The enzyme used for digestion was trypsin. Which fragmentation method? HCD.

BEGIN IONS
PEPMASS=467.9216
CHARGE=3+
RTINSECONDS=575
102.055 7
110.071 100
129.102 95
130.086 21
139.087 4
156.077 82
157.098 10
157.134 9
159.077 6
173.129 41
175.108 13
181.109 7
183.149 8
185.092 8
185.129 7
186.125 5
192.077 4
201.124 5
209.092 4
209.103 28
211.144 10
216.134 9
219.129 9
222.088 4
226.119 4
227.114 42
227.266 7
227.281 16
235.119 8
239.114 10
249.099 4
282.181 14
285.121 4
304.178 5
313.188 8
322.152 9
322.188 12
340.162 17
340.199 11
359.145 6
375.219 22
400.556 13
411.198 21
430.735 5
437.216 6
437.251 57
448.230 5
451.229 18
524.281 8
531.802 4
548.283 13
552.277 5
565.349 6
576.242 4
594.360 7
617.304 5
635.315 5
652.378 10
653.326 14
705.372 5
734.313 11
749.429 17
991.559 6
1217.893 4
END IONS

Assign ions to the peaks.
156.08 y1
227.11 y2
340.20 y3
437.25 y4
219.13 y4^2
565.35 y5
652.38 y6
749.43 y7
375.22 y7^2
991.56 y9
531.80 y10^2
400.56 y11^3
340.16 b3
411.20 b4
524.28 b5
653.33 b6
209.10 y2-H2O
322.19 y3-H2O
430.74 y8-H2O^2
185.09 b2-H2O
322.15 b3-H2O
635.32 b6-H2O
175.11 a2
157.13 internal AL-CO
183.15 internal PL-CO
185.13 internal AL
211.14 internal PL
216.13 internal SK
239.11 internal TH
282.18 internal PLA
313.19 internal PSK
451.23 internal HALE
594.36 internal PSKPLA
102.06 E immonium
110.07 H immonium

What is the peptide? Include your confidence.
TTHALEPSKPLAH
How sure: 99%